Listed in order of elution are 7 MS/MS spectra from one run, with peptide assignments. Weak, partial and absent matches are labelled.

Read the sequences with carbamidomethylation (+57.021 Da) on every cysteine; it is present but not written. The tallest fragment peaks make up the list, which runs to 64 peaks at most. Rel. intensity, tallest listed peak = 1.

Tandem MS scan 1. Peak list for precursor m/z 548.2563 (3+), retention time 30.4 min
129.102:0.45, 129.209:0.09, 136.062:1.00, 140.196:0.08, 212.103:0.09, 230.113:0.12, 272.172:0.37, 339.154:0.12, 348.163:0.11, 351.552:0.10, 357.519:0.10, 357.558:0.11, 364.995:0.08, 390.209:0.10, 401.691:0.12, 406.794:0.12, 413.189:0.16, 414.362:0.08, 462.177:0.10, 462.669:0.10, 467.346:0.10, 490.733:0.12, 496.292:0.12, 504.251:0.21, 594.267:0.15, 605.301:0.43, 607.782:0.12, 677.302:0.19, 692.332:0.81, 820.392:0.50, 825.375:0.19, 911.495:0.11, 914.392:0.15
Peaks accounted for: 212.103 (internal TQ-H2O), 230.113 (internal TQ), 339.154 (b6-H2O(2+)), 348.163 (b6(2+)), 390.209 (y3), 401.691 (y7-H2O(2+)), 496.292 (b5-H3PO4), 504.251 (y4), 594.267 (b5), 605.301 (y5), 677.302 (b6-H2O), 692.332 (y6), 820.392 (y7)
Possible peptides: {"KGS[Phospho]QITQQSTNQSR": "99%"}
Formula: C61H108N23O28P | Theoretical neutral mass: 1641.7472 Da | Protein's organism: Homo sapiens | Precursor neutral mass: 1641.747 Da

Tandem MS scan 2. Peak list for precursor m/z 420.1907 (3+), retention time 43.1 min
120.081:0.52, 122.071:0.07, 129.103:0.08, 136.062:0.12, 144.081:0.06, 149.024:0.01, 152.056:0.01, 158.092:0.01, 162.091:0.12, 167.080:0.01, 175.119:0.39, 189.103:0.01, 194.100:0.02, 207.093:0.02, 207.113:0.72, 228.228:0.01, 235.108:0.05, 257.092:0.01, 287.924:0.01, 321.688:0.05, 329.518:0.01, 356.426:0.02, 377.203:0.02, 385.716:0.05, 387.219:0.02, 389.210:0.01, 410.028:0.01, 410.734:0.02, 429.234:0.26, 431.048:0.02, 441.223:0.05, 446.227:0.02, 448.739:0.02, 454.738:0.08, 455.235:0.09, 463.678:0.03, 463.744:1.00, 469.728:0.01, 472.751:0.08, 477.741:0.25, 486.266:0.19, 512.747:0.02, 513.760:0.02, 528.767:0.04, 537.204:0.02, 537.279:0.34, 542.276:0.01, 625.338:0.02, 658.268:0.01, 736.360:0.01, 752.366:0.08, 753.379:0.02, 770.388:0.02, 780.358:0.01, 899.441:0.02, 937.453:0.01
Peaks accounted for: 120.081 (immonium F), 158.092 (y1-NH3), 175.119 (y1), 207.113 (a2), 235.108 (b2), 321.688 (y5(2+)), 377.203 (y6-NH3(2+)), 385.716 (y6(2+)), 389.210 (y3), 429.234 (y7(2+)), 463.744 (y8-H3PO4(2+)), 486.266 (y4), 537.279 (y9-H3PO4(2+)), 625.338 (y5-NH3)
Possible peptides: {"SFS[Phospho]SQRPVDR": "98%"}
Formula: C49H80N17O20P | Theoretical neutral mass: 1257.5503 Da | Protein's organism: Homo sapiens | Precursor neutral mass: 1257.550 Da

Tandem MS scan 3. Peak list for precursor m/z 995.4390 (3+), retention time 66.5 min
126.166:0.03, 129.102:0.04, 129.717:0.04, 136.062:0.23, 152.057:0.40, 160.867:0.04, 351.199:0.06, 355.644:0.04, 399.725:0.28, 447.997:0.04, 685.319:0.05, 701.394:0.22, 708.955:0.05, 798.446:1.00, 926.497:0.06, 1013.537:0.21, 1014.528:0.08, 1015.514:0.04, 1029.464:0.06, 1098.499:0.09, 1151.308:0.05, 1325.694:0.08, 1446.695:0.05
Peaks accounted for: 351.199 (y7(2+)), 399.725 (y8(2+)), 685.319 (b6), 701.394 (y7), 798.446 (y8), 926.497 (y9), 1013.537 (y10), 1098.499 (b11-H3PO4), 1325.694 (y13)
Possible peptides: {"TKDQPDGSSLS[Phospho]PAQS[Phospho]PSQSQPPAASSLR": "50%", "TKDQPDGSS[Phospho]LSPAQS[Phospho]PSQSQPPAASSLR": "10%", "TKDQPDGS[Phospho]SLSPAQS[Phospho]PSQSQPPAASSLR": "10%"}
Precursor neutral mass: 2983.295 Da

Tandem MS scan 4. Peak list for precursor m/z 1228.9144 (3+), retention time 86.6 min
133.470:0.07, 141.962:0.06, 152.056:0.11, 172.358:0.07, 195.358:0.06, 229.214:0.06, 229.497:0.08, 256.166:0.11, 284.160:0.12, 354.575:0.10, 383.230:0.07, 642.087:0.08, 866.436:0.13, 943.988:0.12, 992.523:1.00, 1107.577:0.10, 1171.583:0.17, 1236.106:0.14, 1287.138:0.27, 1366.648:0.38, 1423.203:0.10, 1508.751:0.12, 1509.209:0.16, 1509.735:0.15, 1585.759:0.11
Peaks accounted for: 284.160 (b3-H3PO4), 383.230 (b4-H3PO4), 866.436 (y7), 943.988 (y16(2+)), 992.523 (y17(2+)), 1171.583 (y20(2+)), 1236.106 (y21(2+)), 1366.648 (y23(2+)), 1423.203 (y24(2+)), 1508.751 (y26(2+)), 1509.209 (b27(2+))
Possible peptides: {"ITS[Phospho]VSTGNLCTEEQTPPPRPEAYPIPTQTYTR": "35%", "ITSVS[Phospho]TGNLCTEEQTPPPRPEAYPIPTQTYTR": "20%", "ITSVST[Phospho]GNLCTEEQTPPPRPEAYPIPTQTYTR": "15%", "IT[Phospho]SVSTGNLCTEEQTPPPRPEAYPIPTQTYTR": "15%"}
Protein's organism: Homo sapiens | Precursor neutral mass: 3683.721 Da

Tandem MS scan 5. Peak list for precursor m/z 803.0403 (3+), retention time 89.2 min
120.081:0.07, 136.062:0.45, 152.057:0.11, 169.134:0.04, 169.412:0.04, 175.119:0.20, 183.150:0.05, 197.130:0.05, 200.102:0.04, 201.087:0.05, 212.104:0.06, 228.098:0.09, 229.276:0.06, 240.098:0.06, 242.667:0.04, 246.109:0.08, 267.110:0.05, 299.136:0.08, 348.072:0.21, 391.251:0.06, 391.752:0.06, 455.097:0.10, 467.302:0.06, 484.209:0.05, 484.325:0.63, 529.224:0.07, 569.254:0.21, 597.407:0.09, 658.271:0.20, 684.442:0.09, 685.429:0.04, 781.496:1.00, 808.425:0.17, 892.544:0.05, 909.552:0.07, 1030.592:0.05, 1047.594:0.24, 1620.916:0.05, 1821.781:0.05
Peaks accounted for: 169.134 (internal PV-CO), 175.119 (y1), 197.130 (internal PV), 201.087 (internal AE), 228.098 (b3-H2O), 242.667 (y4(2+)), 246.109 (b3), 299.136 (b4-H2O), 391.251 (y7(2+)), 467.302 (y4-NH3), 484.325 (y4), 529.224 (b6-H2O), 569.254 (internal PVEQD), 597.407 (y5), 658.271 (b7-H2O), 684.442 (y6), 781.496 (y7), 909.552 (y8)
Possible peptides: {"SGTAETEPVEQDS[Phospho]SQPSLPLVR": "40%", "SGTAETEPVEQDSS[Phospho]QPSLPLVR": "25%", "SGTAET[Phospho]EPVEQDSSQPSLPLVR": "20%"}
Protein's organism: Homo sapiens | Precursor neutral mass: 2406.099 Da

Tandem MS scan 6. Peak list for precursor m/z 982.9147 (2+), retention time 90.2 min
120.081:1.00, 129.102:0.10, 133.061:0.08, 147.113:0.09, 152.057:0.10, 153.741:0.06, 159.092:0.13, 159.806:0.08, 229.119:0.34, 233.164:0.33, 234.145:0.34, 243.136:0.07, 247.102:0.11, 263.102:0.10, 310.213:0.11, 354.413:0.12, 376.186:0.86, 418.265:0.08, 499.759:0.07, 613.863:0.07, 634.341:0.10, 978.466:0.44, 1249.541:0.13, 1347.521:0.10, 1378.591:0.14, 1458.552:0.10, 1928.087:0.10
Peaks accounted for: 120.081 (immonium F), 129.102 (y1-H2O), 147.113 (y1), 229.119 (b2), 234.145 (y2), 243.136 (internal IE), 263.102 (internal DF), 376.186 (b3), 418.265 (y4), 634.341 (y6), 978.466 (y9), 1249.541 (y12-H3PO4), 1347.521 (y12), 1378.591 (y13-H3PO4), 1458.552 (y13-H2O)
Possible peptides: {"LDFIESDS[Phospho]PCSSEALSK": "85%", "LDFIES[Phospho]DSPCSSEALSK": "15%"}
Formula: C79H126N19O35PS | Theoretical neutral mass: 1963.8122 Da | Protein's organism: Homo sapiens | Precursor neutral mass: 1963.815 Da

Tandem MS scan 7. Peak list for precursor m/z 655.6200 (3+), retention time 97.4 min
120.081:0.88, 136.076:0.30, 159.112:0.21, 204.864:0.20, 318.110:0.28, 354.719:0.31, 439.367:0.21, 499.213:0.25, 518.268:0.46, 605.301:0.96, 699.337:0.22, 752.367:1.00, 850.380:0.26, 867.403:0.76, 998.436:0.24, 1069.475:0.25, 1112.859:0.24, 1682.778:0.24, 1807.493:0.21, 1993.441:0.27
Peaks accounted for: 120.081 (immonium F), 318.110 (internal AMD), 499.213 (b5-H3PO4), 518.268 (y5), 605.301 (y6), 699.337 (b7-H3PO4), 752.367 (y7), 867.403 (y8), 998.436 (y9), 1069.475 (y10)
Possible peptides: {"S[Phospho]VSENSLVAMDFSGQTGR": "50%", "SVS[Phospho]ENSLVAMDFSGQTGR": "30%", "SVSENS[Phospho]LVAMDFSGQTGR": "5%"}
Protein's organism: Homo sapiens | Precursor neutral mass: 1963.838 Da

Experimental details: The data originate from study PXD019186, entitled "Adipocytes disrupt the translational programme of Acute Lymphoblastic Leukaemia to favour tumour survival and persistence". The sample originates from Homo sapiens. Sample conditions: strain: Nalm-6; material: leukaemia cells isolated from co-culture; health: acute lymphoblastic leukaemia; medium: RPMI 1640 with 10% FBS; extract: phosphopeptides (TiO2 enrichment). Protein cleavage by trypsin. Which instrument and fragmentation? Q Exactive and HCD.